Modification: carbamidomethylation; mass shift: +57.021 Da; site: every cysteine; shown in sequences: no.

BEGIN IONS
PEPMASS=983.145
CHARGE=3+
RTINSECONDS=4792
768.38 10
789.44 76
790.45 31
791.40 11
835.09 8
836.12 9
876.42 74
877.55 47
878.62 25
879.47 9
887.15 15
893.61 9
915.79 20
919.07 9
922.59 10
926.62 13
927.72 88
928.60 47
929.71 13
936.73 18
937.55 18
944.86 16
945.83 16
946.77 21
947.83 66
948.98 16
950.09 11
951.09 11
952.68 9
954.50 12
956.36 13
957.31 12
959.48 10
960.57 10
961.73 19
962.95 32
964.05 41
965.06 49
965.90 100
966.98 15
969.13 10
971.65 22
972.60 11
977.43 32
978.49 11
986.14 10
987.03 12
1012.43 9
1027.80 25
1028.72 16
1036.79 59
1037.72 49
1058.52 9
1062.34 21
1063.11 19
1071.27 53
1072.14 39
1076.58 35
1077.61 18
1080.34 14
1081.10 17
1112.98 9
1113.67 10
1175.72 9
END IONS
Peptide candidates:
1) GQPLCVLSAMK(+226.08)METVVTSPMEGTVR	40%
Annotated peaks: 789.44 y7 | 876.42 y8 | 1036.79 b17++ | 877.55 y8 13C | 1076.58 y10 | 790.45 y7 13C | 1077.61 y10 13C | 887.15 b14++ | 926.62 b9 | 986.14 b16++ | 768.38 b7 | 1175.72 y11

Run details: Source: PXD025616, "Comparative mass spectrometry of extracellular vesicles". The study covers Homo sapiens and Mus musculus. Digestion was done with trypsin. The spectra come from Orbitrap Fusion Lumos, and fragmentation was by CID. Fragments were measured at unit resolution, so match them within 0.5 m/z.